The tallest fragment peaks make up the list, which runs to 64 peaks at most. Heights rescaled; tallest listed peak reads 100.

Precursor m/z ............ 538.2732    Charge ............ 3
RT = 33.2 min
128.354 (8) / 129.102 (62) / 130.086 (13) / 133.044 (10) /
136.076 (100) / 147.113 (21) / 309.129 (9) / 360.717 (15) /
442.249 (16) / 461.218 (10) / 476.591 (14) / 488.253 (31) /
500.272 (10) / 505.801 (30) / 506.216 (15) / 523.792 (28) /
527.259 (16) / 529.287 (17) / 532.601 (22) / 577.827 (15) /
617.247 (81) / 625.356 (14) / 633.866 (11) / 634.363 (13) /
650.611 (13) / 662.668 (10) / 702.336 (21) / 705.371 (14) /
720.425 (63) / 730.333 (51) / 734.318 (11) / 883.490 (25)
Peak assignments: 129.102: y1-H2O, 130.086: y1-NH3, 133.044: imm(C(cam)), 136.076: imm(Y), 147.113: y1, 309.129: b5(2+), 360.717: y7(2+), 442.249: y8(2+), 532.601: precursor-NH3(3+), 617.247: b5, 702.336: a6, 720.425: y7, 730.333: b6, 883.490: y8
Proposed peptides: {"DRC[+57.0215]GQLYGSKTLSK": "good, 90%"}
Modified residues: carbamidomethylation on C3; Mass error: -3.8 ppm; Matched intensity: 64%; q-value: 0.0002

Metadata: Proteins were cut into peptides with Asp-N. Instrument used: Orbitrap Exploris 480. Fragmentation used: HCD.